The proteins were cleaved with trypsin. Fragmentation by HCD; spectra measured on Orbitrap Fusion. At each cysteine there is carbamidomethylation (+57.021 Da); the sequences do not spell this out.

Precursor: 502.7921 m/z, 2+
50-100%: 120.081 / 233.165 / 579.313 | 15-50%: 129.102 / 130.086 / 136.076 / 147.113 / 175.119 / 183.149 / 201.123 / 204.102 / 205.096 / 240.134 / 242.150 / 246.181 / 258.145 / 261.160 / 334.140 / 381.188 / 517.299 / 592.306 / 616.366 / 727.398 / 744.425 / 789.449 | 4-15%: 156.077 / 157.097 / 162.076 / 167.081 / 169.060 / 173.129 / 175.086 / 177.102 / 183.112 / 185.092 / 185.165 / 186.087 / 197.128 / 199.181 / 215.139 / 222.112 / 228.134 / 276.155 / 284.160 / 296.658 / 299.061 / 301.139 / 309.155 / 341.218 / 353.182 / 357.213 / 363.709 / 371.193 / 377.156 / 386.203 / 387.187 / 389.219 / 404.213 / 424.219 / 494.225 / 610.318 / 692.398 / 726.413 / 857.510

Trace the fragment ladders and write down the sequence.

Precursor neutral mass is 1003.570 Da (m/z 502.7921, charge state 2+).

The y series goes from the C-terminus, and its starting value is water plus a proton (19.018):
y1 147.113: +128.095 = K
y2 276.155: +129.042 = E
y3 404.213: +128.058 = Q
y4 517.299: +113.086 = L/I
y5 616.366: +99.067 = V
y6 744.425: +128.059 = Q
y7 857.510: +113.085 = L/I
Final y -> MH+: 147.07 = F

Reading the b ions from the N-terminus, with a proton (1.007) as the start:
b2 261.160: +260.153 = a gap that may be F + L/I (this step gives no order)
b3 389.219: +128.059 = Q

FLQVLQEK is the matched peptide, and its calculated mass is 1003.570 Da. The masses do not tell L from I, so that choice is not read from the ladders.

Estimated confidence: 99%
Assigned peaks: y1 +K (147.113); y2 +E (276.155); y3 +Q (404.213); y4 +L (517.299); y5 +V (616.366); y6 +Q (744.425); y7 +L (857.510); b2 +FL (261.160); b3 +Q (389.219); y1-18 (129.102); y1-17 (130.086); y2-18 (258.145); y3-18 (386.203); y3-17 (387.187); y6-18 (726.413); y6-17 (727.398); y6-18^2 (363.709); a2 (233.165); internal QV (228.134); internal LQ (242.150); internal LQV (341.218); internal LQE-18 (353.182); internal LQE (371.193); imm. F (120.081)